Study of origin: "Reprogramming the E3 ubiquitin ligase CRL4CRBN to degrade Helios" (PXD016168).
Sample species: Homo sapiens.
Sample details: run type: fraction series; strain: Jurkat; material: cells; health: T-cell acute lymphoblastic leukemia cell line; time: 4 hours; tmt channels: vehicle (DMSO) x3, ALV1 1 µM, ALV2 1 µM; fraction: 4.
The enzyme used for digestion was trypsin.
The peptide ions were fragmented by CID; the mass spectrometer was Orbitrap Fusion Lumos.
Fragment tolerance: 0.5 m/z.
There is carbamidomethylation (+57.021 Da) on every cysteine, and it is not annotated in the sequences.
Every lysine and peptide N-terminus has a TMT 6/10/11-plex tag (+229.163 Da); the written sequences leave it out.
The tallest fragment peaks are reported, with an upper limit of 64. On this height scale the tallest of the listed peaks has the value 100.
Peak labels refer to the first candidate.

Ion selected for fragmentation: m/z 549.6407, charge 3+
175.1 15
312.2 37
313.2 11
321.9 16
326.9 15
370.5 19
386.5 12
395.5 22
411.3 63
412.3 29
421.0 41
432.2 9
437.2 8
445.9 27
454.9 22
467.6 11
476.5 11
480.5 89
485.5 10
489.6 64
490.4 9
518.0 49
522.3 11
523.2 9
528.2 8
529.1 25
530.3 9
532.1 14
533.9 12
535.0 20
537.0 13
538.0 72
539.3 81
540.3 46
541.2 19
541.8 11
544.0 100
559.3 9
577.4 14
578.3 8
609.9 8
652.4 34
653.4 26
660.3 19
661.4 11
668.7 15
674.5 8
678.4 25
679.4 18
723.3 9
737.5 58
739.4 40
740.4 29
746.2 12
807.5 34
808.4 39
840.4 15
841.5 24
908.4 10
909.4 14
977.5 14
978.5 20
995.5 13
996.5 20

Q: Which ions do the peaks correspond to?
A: 175.1 -> y1 +R, 312.2 -> y2 +H, 411.3 -> y3 +V, 539.3 -> y4 +Q, 652.4 -> y5 +L, 326.9 -> y5²⁺, 739.4 -> y6 +S, 370.5 -> y6²⁺, 840.4 -> y7 +T, 421.0 -> y7²⁺, 485.5 -> y8²⁺ +E, 577.4 -> b3 +LFS, 678.4 -> b4 +T, 807.5 -> b5 +E, 908.4 -> b6 +T, 454.9 -> b6²⁺, 995.5 -> b7 +S, 522.3 -> y4-NH3, 559.3 -> b3-H2O, 445.9 -> b6-H2O²⁺, 977.5 -> b7-H2O, 609.9 -> b9-H2O²⁺, 544.0 -> precursor-H2O³⁺

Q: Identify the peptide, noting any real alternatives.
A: LFSTETSLQVHR (99%)